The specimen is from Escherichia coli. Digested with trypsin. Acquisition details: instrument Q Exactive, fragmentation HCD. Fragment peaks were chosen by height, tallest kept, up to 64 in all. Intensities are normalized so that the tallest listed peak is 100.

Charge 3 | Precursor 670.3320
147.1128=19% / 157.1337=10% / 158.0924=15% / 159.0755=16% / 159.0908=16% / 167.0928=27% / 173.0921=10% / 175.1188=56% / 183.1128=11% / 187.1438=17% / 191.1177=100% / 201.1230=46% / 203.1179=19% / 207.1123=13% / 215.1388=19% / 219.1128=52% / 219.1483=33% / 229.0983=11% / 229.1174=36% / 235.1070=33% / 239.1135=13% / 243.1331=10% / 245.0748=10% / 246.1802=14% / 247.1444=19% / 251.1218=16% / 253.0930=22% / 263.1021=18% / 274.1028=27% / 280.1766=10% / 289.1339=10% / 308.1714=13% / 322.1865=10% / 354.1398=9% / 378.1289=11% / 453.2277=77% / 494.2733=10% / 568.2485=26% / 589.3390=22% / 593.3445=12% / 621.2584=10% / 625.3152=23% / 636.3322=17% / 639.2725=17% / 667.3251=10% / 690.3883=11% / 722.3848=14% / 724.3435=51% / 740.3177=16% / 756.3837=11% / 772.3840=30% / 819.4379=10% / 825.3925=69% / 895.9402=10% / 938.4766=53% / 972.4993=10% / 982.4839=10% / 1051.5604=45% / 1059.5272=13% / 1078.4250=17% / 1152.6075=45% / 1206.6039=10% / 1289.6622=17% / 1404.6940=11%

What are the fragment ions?
175.1188 → y1
453.2277 → y3
667.3251 → y5
724.3435 → y6
825.3925 → y7
938.4766 → y8
1051.5604 → y9
1152.6075 → y10
1289.6622 → y11
1404.6940 → y12
895.9402 → y16++
219.1128 → b2
158.0924 → y1-NH3
289.1339 → y2-NH3
636.3322 → y11-H2O++
191.1177 → a2
159.0755 → TG internal
173.0921 → AT internal
187.1438 → TL-CO internal
201.1230 → DI-CO internal
215.1388 → TL internal
229.1174 → DI internal
235.1070 → DF-CO internal
239.1135 → HT internal
253.0930 → DH internal
263.1021 → DF internal
274.1028 → TGD internal
354.1398 → DHT internal

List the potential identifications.
FATGDIDHTLLTGVDFMR
ID confidence: 99%

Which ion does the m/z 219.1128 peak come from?
m/z 219.1128 is b2: the first 2 residues (FA), charge 1+.